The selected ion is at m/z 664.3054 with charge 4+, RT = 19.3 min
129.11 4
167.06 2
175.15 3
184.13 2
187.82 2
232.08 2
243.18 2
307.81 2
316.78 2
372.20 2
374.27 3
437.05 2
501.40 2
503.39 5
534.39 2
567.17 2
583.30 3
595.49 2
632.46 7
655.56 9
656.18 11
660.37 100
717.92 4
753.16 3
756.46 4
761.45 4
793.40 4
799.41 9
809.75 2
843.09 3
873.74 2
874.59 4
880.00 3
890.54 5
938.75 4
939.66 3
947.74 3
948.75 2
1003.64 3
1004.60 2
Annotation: {"y1+ +R": 175.15, "y3+ +AK": 374.27, "y4+ +E": 503.39, "y5+ +E": 632.46, "y5++": 316.78, "y19+++": 799.41}
Sequence: QMEDEKNSFREQLEEEEEAKR
Match confidence: confident, 99%
Modifications: none; Calculated monoisotopic mass: 2653.1926 Da; Precursor mass error: -0.0 ppm; Explained intensity: 13%; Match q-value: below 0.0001; Source protein: Myosin-9 (Myh9, Q8VDD5); Organism: Mus musculus; Measured neutral mass: 2653.192 Da; Stretches of unproven order: Q1-M2, E3-E16, A19-K20

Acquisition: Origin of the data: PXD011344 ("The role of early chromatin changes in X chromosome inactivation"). Sample: Mus musculus. Protease for the digest: trypsin. MS/MS on Orbitrap Fusion, fragmentation by HCD. Fragment masses are of low resolution, good to about 0.5 m/z.